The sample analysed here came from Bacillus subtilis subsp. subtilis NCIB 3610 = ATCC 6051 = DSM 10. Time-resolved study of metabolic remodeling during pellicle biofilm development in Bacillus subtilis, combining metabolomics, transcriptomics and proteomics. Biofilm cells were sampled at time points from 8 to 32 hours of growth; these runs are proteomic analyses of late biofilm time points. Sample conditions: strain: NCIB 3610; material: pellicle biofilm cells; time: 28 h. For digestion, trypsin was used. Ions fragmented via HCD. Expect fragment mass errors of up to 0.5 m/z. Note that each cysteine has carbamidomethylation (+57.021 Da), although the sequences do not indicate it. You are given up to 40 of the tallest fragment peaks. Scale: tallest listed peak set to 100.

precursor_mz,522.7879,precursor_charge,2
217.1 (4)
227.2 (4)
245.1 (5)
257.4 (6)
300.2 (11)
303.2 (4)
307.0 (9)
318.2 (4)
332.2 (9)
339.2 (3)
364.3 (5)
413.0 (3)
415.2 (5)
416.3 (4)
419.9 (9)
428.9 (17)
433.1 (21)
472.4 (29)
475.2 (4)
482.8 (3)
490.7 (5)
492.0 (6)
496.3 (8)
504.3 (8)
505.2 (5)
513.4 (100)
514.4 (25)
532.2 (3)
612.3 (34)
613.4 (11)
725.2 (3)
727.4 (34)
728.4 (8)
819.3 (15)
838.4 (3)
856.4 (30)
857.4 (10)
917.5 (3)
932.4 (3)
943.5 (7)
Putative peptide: TSEDVPLKR 0.99
Chemical formula: C44H77N13O16 | Error: +0.1 ppm | Intensity explained: 82% | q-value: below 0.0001 | Protein: 1-acyl-sn-glycerol-3-phosphate acyltransferase (plsC, O07584) | Position in protein: 115-123 | Neutral mass: 1043.561 Da
Peaks accounted for:
- y4^2, 257.4
- b3-18, 300.2
- y2, 303.2
- y5^2, 307.0
- b3, 318.2
- y6^2, 364.3
- b4-18, 415.2
- y3, 416.3
- y7-18^2, 419.9
- y7^2, 428.9
- b4, 433.1
- y8^2, 472.4
- y4-17, 496.3
- y4, 513.4
- y4 13C, 514.4
- b5, 532.2
- y5, 612.3
- y5 13C, 613.4
- y6, 727.4
- y6 13C, 728.4
- y7-18, 838.4
- y7, 856.4
- y7 13C, 857.4
- y8, 943.5